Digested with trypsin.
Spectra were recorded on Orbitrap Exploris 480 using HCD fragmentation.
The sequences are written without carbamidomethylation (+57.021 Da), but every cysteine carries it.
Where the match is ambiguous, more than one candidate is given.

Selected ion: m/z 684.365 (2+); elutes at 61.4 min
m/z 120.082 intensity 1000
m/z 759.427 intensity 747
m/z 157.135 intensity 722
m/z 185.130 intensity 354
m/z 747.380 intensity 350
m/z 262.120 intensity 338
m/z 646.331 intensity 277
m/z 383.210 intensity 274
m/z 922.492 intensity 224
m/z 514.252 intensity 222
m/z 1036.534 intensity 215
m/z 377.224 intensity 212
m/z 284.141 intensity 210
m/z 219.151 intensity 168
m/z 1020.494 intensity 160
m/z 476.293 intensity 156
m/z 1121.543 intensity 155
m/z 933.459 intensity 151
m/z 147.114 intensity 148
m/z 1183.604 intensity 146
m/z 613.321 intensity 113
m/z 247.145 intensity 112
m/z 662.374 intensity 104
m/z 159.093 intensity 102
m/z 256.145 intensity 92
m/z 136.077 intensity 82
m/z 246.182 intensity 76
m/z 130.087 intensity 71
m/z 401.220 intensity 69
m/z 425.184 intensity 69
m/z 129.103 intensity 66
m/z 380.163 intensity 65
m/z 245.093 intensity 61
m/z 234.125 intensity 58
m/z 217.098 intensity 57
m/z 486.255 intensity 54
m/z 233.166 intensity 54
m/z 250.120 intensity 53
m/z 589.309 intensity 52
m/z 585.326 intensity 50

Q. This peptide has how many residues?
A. The peptide is 11 residues long.

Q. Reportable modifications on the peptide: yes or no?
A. None.

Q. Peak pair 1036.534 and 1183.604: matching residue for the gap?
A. Difference 147.070, in line with phenylalanine (F) (residue mass 147.068).

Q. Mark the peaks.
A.
| m/z | ion |
|---|---|
| 147.11 | y(1) +K |
| 246.18 | y(2) +V |
| 377.22 | y(3) +M |
| 476.29 | y(4) +V |
| 662.37 | y(5) +W |
| 759.43 | y(6) +P |
| 922.49 | y(7) +Y |
| 1036.53 | y(8) +N |
| 1183.60 | y(9) +F |
| 185.13 | b(2) +AL |
| 129.10 | y(1)-H2O |
| 130.09 | y(1)-NH3 |
| 157.14 | a(2) |
| 234.13 | internal-FN-CO |
| 256.15 | internal-PW-CO |
| 262.12 | internal-FN |
| 284.14 | internal-PW |
| 383.21 | internal-PWV |
| 425.18 | internal-FNY |
| 514.25 | internal-PWVM |
| 613.32 | internal-PWVMV |
| 120.08 | imm(F) |
| 136.08 | imm(Y) |
| 159.09 | imm(W) |

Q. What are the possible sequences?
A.
1. ALFNYPWVMVK (99%)

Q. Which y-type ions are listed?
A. y1, y2, y3, y4, y5, y6, y7, y8 and y9.

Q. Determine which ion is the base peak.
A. Ion: imm(F). m/z: 120.082. Corresponds to the immonium ion of phenylalanine.